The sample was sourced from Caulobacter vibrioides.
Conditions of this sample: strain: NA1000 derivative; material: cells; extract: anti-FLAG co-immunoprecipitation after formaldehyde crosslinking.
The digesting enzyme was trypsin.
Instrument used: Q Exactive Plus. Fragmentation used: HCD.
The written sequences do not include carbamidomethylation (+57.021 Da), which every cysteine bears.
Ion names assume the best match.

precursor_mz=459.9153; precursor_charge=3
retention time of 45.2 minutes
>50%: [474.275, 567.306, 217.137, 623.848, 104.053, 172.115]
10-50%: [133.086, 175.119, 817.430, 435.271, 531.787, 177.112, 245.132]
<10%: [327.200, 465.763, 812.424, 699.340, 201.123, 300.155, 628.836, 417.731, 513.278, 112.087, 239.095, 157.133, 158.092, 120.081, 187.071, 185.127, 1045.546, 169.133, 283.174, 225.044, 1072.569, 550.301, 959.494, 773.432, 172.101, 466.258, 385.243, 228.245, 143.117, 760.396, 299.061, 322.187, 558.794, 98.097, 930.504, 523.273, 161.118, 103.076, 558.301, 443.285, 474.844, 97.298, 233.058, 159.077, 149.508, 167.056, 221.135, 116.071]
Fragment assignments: 175.119: y1, 322.187: y2, 435.271: y3, 550.301: y4, 417.731: y7^2, 474.275: y8^2, 531.787: y9^2, 567.306: y10^2, 623.848: y11^2, 245.132: b2, 158.092: y1-17, 817.430: y7-17, 465.763: y8-17^2, 1045.546: y9-17, 523.273: y9-17^2, 558.301: y10-18^2, 558.794: y10-17^2, 217.137: a2, 157.133: internal LA-28, 159.077: internal AD-28, 185.127: internal LA, 187.071: internal AD, 300.155: internal LAD, 104.053: imm. M, 112.087: imm. R-17, 120.081: imm. F
Ranked matches:
* MLADIGARDLFR: 0.99
Modified residues: none | Formula: C60H100N18O17S | Precursor error: +0.4 ppm | Matched intensity: 74% | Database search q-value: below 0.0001 | Measured neutral mass: 1376.724 Da | Residues whose order the peaks leave open: G6-R8